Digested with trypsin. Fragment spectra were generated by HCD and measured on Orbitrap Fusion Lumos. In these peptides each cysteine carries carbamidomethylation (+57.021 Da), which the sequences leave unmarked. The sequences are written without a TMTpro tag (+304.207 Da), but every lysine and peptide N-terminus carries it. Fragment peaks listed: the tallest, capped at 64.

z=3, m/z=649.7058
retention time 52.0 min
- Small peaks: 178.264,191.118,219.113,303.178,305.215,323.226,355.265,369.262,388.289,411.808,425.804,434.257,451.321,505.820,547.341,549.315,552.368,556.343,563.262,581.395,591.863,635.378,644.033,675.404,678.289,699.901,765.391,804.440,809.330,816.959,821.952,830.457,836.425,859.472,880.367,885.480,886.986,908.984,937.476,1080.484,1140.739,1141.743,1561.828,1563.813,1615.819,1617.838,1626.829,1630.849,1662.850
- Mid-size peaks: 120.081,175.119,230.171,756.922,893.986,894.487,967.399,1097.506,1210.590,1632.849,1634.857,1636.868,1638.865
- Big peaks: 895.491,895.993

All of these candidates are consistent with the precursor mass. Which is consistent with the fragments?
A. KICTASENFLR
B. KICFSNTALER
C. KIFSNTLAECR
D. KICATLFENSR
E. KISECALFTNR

KICTASENFLR, choice A.

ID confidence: 99%
Peaks accounted for: 175.119 (y(1)) | 549.315 (y(4)) | 765.391 (y(6)) | 836.425 (y(7)) | 937.476 (y(8)) | 1097.506 (y(9)) | 1210.590 (y(10)) | 369.262 (b(1)^2) | 425.804 (b(2)^2) | 505.820 (b(3)^2) | 556.343 (b(4)^2) | 591.863 (b(5)^2) | 635.378 (b(6)^2) | 699.901 (b(7)^2) | 756.922 (b(8)^2) | 830.457 (b(9)^2) | 1080.484 (y(9)-NH3) | 547.341 (b(4)-H2O^2) | 644.033 (precursor-NH3^3) | 120.081 (immonium F) | 305.215 (intact tag)